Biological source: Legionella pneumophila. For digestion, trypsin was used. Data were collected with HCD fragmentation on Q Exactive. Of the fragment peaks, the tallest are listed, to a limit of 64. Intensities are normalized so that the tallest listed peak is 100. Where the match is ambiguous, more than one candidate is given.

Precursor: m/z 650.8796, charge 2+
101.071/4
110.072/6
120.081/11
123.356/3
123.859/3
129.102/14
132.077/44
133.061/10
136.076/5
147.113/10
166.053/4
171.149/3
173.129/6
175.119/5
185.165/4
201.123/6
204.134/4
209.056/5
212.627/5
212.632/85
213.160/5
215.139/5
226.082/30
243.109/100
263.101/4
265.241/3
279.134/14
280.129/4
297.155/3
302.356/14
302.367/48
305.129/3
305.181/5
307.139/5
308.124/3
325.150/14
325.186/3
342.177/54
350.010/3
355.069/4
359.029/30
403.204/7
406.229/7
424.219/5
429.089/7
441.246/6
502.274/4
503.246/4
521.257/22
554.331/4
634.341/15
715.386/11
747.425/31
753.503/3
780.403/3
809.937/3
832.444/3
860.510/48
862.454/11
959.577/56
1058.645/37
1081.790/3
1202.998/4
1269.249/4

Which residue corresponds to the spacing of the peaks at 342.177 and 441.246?
The separation is 99.069, consistent with valine (V) at residue mass 99.068.

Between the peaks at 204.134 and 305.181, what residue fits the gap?
gap=101.047; residue=threonine (T); residue mass=101.048

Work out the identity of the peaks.
147.11: y1, 204.13: y2, 305.18: y3, 406.23: y4, 521.26: y5, 634.34: y6, 747.43: y7, 860.51: y8, 959.58: y9, 1058.65: y10, 243.11: b2, 342.18: b3, 441.25: b4, 554.33: b5, 129.10: y1-H2O, 503.25: y5-H2O, 226.08: b2-NH3, 325.15: b3-NH3, 424.22: b4-NH3, 185.17: int VI-CO, 213.16: int VI, 101.07: imm Q

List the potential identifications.
NQVVIIIDTTGK
Match probability: 99%